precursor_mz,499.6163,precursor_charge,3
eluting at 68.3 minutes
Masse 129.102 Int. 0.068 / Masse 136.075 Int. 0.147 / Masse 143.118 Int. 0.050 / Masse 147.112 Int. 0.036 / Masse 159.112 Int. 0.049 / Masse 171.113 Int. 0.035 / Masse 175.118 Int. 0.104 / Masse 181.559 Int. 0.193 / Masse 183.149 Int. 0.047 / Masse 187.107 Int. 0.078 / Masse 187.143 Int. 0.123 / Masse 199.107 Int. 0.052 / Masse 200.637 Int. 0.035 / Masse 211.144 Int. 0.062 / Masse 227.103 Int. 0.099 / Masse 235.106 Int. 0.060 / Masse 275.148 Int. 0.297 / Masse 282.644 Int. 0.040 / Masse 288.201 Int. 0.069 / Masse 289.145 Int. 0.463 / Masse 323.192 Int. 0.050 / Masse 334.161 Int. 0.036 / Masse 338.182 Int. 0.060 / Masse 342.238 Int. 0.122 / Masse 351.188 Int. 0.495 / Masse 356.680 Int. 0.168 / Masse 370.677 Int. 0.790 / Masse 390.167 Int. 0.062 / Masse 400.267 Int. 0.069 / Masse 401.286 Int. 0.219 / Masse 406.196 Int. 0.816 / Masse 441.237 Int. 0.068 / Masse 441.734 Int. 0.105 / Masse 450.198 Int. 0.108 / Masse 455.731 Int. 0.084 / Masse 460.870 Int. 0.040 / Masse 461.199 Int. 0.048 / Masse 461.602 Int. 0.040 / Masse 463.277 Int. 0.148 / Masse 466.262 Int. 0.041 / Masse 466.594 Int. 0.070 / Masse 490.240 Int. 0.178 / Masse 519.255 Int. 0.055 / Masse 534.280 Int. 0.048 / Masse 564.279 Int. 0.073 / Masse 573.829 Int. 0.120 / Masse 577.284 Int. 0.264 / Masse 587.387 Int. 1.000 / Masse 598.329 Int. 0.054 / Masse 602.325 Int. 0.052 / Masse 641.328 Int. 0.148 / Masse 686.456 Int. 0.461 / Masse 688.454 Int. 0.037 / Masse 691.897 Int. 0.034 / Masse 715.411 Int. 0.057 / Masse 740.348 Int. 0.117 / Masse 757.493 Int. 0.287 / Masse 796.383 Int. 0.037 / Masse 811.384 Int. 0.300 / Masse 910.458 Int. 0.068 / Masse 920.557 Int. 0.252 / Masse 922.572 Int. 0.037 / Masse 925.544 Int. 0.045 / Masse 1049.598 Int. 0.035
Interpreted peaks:
* 136.075 = immonium Y
* 143.118 = int AV-CO
* 159.112 = int VS-CO
* 171.113 = int AV
* 175.118 = y1
* 187.107 = int VS
* 199.107 = int PE-CO
* 227.103 = int PE
* 235.106 = int YA
* 288.201 = y2
* 289.145 = b4++
* 323.192 = a2
* 334.161 = b2-NH3
* 351.188 = b2
* 370.677 = b5++
* 390.167 = int PEY
* 401.286 = y3
* 406.196 = b6++
* 455.731 = b7++
* 490.240 = b8-H2O++
* 573.829 = y10++
* 577.284 = b4
* 587.387 = y5
* 686.456 = y6
* 740.348 = b5
* 757.493 = y7
* 811.384 = b6
* 910.458 = b7
* 920.557 = y8
* 1049.598 = y9
Peptide matches: {"[Carbamidomethyl]-RHPEYAVSVLLR": "65%", "RH[Carbamidomethyl]PEYAVSVLLR": "10%"}
Same sequence; the site is what is uncertain.
Measured neutral mass: 1495.827 Da

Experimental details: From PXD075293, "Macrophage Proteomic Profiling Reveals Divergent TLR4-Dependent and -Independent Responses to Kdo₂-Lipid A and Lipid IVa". The sample comes from Mus musculus. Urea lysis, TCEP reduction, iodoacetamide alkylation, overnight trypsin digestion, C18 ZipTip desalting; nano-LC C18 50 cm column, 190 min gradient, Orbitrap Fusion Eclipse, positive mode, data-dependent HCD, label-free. Recorded for this sample: strain: immortalized bone-marrow-derived macrophages (iBMDM); material: cells; genotype: wild type; treatment: Pam3CSK4 priming then transfected Kdo2-lipid A (double stimulation); time: 6 h priming then 24 h transfection. Protease used: trypsin. Method used for fragmentation: HCD.